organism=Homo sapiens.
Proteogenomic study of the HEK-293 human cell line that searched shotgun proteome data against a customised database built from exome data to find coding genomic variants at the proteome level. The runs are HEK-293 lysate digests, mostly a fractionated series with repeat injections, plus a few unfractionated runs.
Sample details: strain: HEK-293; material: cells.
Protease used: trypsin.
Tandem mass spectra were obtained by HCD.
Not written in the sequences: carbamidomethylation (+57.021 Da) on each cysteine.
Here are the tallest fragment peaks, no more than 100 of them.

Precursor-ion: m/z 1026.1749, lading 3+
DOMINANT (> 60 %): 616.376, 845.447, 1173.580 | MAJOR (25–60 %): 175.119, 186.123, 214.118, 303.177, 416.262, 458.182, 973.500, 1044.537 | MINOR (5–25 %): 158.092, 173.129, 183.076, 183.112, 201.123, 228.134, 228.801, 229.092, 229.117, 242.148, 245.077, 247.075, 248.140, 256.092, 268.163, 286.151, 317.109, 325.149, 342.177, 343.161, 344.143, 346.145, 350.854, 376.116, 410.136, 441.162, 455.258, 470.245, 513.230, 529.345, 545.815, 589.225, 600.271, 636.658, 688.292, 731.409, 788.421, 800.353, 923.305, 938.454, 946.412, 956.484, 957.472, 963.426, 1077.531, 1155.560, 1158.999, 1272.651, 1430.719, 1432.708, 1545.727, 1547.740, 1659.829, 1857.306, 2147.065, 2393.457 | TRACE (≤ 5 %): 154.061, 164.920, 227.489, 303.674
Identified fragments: 175.119 = y1 +R | 303.177 = y2 +Q | 416.262 = y3 +L | 529.345 = y4 +I | 616.376 = y5 +S | 731.409 = y6 +D | 788.421 = y7 +G | 845.447 = y8 +G | 973.500 = y9 +Q | 1044.537 = y10 +A | 1173.580 = y11 +E | 1272.651 = y12 +V | 1430.719 = y14 +GT | 1545.727 = y15 +D | 214.118 = b2 +NV | 343.161 = b3 +E | 458.182 = b4 +D | 589.225 = b5 +M | 688.292 = b6 +V | 963.426 = b8 +QF | 158.092 = y1-NH3 | 286.151 = y2-NH3 | 956.484 = y9-NH3 | 1155.560 = y11-H2O | 325.149 = b3-H2O | 441.162 = b4-NH3 | 946.412 = b8-NH3 | 186.123 = a2 | 173.129 = int. TV-CO | 183.112 = int. TV-H2O | 201.123 = int. TV | 228.134 = int. VQ | 229.092 = int. NN | 229.117 = int. VE | 242.148 = int. LQ | 245.077 = int. ED | 247.075 = int. DM | 317.109 = int. GGDS | 342.177 = int. INN | 344.143 = int. VED | 346.145 = int. DMV | 376.116 = int. EDM | 455.258 = int. INNI
Best match: NVEDMVQFINNILDGTVEAQGGDSILQR as its M+1 isotope, probability 90%
Modifications: none | Monoisotopic mass: 3074.4979 Da | Bond coverage: 20 of 27 | Stretches of unproven order: N1-V2, Q7-F8, I9-L13, G15-T16